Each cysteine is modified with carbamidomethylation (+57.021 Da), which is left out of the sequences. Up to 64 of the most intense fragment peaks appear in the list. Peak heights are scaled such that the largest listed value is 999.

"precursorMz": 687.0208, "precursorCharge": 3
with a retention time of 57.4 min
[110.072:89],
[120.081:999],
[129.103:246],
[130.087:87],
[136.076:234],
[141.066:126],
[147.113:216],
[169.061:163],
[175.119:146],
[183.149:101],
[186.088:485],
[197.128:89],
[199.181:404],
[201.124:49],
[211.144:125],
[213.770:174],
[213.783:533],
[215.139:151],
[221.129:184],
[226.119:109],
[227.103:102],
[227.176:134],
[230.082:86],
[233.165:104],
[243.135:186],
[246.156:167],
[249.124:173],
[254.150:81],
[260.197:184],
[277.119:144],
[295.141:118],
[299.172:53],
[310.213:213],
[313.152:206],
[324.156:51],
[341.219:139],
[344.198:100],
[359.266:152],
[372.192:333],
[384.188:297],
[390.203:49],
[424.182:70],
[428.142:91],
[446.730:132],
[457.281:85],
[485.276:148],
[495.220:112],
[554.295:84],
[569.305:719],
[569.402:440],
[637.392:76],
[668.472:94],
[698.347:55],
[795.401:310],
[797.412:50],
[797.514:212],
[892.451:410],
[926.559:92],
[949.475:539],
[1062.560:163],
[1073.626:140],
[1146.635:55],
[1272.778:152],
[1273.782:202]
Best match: [-17.0265]-QLFLEPSQALGPPEPPEAR (high, 99%)
PTMs: cyclisation to pyroglutamate on the N-terminus; Molecular formula: C94H143N23O29; Theoretical neutral mass: 2058.0422 Da; Explained intensity: 43%; Cleavages seen: 10 of 18; Source protein: Pentatricopeptide repeat-containing protein 1, mitochondrial (PTCD1, O75127); Species: Homo sapiens; Observed mass: 2058.041 Da; Stretches of unproven order: Q1-F3, E5-A9, P15-E17
Peak identities: 175.119 y1; 246.156 y2; 569.305 y5; 698.347 y6; 795.401 y7; 892.451 y8; 446.730 y8^2; 949.475 y9; 1062.560 y10; 372.192 b3; 485.276 b4; 197.128 a2; 344.198 a3; 457.281 a4; 295.141 internal PSQ-18; 313.152 internal PSQ; 324.156 internal PPE; 384.188 internal PSQA; 390.203 internal FLE; 554.295 internal PSQALG; 120.081 imm(F)
Another precursor seems to contribute: ANITFEYM[+15.9949]FEEVPIVIK, charge 3, m/z 687.02; its peaks: 147.113 y1; 186.088 b2; 260.197 y2; 299.172 b3; 359.266 y3; 569.402 y5; 668.472 y6; 797.514 y7; 926.559 y8; 1073.626 y9

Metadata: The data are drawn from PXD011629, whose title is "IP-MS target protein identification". Conditions of this sample: material: SDS-PAGE gel band of immunoprecipitate; treatment: immunoprecipitation with monoclonal antibody; extract: antibody pull-down, in-gel digest. The digest was prepared with trypsin. Fragmentation was done with HCD.